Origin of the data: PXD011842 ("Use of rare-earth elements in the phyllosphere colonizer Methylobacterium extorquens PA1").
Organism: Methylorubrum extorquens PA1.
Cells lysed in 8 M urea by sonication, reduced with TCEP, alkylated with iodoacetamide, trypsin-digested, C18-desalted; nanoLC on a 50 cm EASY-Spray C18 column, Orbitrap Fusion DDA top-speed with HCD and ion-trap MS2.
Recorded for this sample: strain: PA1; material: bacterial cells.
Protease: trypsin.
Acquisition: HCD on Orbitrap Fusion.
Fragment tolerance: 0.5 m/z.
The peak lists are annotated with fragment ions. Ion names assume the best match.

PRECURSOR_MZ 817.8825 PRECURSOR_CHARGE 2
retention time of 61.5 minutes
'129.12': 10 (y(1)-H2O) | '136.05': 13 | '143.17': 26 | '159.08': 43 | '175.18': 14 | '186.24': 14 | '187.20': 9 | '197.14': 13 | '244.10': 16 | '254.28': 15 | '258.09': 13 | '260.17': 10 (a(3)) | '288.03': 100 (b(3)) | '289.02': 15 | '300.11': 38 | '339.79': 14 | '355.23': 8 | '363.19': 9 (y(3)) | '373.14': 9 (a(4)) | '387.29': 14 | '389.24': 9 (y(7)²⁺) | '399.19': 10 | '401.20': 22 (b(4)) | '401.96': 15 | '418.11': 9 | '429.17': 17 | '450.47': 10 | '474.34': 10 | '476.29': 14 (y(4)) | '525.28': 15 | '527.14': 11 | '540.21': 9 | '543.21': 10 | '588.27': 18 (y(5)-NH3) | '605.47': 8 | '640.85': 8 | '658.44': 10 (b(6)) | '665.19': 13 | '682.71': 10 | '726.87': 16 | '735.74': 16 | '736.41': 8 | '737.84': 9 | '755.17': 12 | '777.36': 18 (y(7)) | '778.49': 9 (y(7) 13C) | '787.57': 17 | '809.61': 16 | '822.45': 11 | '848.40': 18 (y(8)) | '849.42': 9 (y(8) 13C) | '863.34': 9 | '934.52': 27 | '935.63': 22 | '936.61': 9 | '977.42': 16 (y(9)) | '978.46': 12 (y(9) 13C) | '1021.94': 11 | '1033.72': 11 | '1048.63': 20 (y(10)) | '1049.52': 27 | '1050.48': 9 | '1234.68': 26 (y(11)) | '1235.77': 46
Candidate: TGEIWAEAGDEISEK
Confidence in the match: 0.99
Lower-ranked matches: none
Calculated mass: 1633.7471 Da
Precursor mass error: +2.0 ppm
Share of listed intensity explained: 33%
From protein: DNA-directed RNA polymerase subunit beta (rpoB, A9W8N8)
Species: Methylorubrum extorquens
Order not fixed by the main ion series: T1-E3, G9-E11, S13-K15